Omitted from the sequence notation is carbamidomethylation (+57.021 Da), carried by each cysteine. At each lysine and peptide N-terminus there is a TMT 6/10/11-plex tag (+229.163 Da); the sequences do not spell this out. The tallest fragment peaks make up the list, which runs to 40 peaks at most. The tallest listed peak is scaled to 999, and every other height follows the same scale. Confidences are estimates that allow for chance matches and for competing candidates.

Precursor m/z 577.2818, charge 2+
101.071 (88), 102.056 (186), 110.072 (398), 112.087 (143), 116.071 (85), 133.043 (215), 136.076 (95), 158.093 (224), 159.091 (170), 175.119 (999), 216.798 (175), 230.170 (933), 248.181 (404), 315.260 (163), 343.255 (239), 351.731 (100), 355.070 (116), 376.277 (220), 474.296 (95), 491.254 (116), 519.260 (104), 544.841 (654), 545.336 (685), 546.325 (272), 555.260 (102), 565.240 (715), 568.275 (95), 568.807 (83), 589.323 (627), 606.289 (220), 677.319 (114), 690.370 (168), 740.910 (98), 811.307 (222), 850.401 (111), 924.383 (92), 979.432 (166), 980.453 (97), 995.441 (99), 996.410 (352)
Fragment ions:
175.119	y1
565.240	y4
811.307	y6
343.255	b1
474.296	b2
589.323	b3
690.370	b4
850.401	b5
158.093	y1-NH3
315.260	a1
568.275	parent-H2O²⁺
102.056	immonium E
112.087	immonium R-NH3
133.043	immonium C(cam)
230.170	cleaved tag
ID: IMDTCER (99%)
PTMs: only the fixed ones
Calculated mass: 1152.5470 Da
Precursor error: +1.8 ppm
Share of listed intensity explained: 50%
Bonds covered: 6 of 6
Precursor neutral mass: 1152.549 Da
Peptide ends: one end was not made by the enzyme

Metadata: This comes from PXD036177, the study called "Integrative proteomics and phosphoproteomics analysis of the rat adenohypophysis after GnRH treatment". The sample was taken from Rattus norvegicus. The sample: material: adenohypophysis; multiplexed conditions: negative control and GnRH (gonadorelin) treated. Digestion protease: trypsin. Spectra were recorded on Q Exactive HF using HCD fragmentation.